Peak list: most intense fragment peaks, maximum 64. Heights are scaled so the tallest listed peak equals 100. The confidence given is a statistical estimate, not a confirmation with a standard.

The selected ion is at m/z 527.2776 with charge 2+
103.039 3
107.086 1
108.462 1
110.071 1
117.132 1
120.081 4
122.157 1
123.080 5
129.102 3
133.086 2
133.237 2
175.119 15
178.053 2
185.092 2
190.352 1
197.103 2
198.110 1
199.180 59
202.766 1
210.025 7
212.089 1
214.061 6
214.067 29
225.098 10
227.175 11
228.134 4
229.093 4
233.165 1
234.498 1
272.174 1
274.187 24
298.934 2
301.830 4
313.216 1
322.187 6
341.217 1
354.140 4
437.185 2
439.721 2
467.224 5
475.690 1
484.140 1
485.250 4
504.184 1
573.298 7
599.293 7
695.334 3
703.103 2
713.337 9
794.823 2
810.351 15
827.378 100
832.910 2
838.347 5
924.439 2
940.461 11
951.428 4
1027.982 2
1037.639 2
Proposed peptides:
1. LINNNYFR, probability 99%
Monoisotopic mass: 1052.5403 Da; Error: +0.3 ppm; Explained intensity: 61%; Bond coverage: 7 of 7; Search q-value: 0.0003; Protein match: NAD(P)H-quinone oxidoreductase subunit H (ndhH, P27724); Location: 153-160; Protein's organism: Synechocystis sp.; Measured neutral mass: 1052.541 Da
Peak assignments:
175.12: y1
322.19: y2
485.25: y3
599.29: y4
713.34: y5
827.38: y6
940.46: y7
227.18: b2
341.22: b3
810.35: y6-17
199.18: a2
228.13: internal-IN
229.09: internal-NN
120.08: immonium F

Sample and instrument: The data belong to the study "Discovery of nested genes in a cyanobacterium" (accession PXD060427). Taxonomy: Synechocystis sp. PCC 6803. Sample conditions: strain: PCC 6803 wild type; material: cells; genotype: wild type carrying rhamnose-inducible FLAG-tagged protein plasmid; medium: CD medium, high-density cultivation; time: 24 h after rhamnose induction; extract: anti-FLAG co-immunoprecipitation eluate. Proteins were cut into peptides with trypsin. Run on Q Exactive HF. These are deconvoluted peaks, so an ion of higher charge, the precursor included, can appear at its 1+ m/z.